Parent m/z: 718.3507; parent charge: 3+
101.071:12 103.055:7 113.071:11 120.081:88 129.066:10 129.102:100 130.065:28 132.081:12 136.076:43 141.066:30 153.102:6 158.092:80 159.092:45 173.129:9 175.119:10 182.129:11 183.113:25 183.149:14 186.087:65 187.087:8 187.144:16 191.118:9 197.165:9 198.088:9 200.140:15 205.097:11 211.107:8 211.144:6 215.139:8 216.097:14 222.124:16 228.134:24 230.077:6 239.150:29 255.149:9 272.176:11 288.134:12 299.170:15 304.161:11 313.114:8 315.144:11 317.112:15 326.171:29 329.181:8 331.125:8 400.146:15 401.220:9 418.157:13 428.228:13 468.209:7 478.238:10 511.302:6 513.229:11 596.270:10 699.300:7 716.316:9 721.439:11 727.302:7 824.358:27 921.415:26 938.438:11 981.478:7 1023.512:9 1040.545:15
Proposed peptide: IKEIIGDWNYPPMYEER
Confidence: very likely
Other candidates: none
Theoretical neutral mass: 2152.0299 Da
Precursor mass error: +0.2 ppm
Intensity explained: 22%
Backbone bonds with an ion: 6 of 16
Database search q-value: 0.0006
Protein match: Mannose-6-phosphate isomerase family protein (BG04_3431, A0A0B6AD72)
Observed mass: 2152.030 Da
Order not shown by the fragments: I1-Y10, Y14-E15
Fragment ions: 158.09 y1-NH3, 159.09 Imm-W, 136.08 Imm-Y, 824.36 y6, 921.42 y7, 304.16 y2, 175.12 y1, 596.27 y4, 727.30 y5

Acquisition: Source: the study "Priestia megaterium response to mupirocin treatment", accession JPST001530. Sample: Priestia megaterium NBRC 15308 = ATCC 14581. Experimental condition: strain: NBRC 15308 (ATCC 14581). The proteins were cleaved with trypsin. Source instrument: Q Exactive.